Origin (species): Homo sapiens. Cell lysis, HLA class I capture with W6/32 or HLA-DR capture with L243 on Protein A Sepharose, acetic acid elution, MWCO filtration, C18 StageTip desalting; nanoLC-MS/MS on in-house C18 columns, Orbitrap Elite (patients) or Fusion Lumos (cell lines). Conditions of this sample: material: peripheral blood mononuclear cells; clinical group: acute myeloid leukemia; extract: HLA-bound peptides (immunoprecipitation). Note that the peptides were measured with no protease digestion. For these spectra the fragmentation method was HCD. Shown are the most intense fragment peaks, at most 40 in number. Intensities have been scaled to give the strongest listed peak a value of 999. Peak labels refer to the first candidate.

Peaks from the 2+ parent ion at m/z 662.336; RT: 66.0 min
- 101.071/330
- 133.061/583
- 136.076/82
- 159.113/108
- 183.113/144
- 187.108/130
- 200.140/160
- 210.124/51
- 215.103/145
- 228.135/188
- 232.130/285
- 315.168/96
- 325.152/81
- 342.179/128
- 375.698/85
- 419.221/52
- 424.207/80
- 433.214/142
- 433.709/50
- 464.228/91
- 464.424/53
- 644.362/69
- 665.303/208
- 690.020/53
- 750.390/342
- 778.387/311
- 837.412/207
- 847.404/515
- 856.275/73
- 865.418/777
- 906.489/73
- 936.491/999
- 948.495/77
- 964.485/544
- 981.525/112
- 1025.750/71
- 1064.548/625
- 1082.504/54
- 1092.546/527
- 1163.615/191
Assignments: 133.061 = y(1), 232.130 = y(2), 464.228 = b(4), 665.303 = b(7), 778.387 = b(8), 865.418 = b(9), 433.214 = b(9)++, 964.485 = b(10), 1092.546 = b(11), 215.103 = y(2)-NH3, 342.179 = y(3)-H2O, 847.404 = b(9)-H2O, 424.207 = b(9)-H2O++, 750.390 = a(8), 936.491 = a(10), 1064.548 = a(11), 159.113 = internal SV-CO, 187.108 = internal SV, 200.140 = internal VQ-CO, 228.135 = internal VQ, 315.168 = internal SVQ, 101.071 = Q immonium, 136.076 = Y immonium
ID: GSYRGGSISVQVN
Confidence: 0.99
PTMs: none
Formula: C55H90N18O20
Intensity explained: 83%
Cleavages seen: 7 of 12
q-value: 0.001
From protein: Nucleolar and coiled-body phosphoprotein 1 (NOLC1, Q14978)
Residues: 680-692
Observed mass: 1322.657 Da
Residues whose order the peaks leave open: G1-R4, G5-S7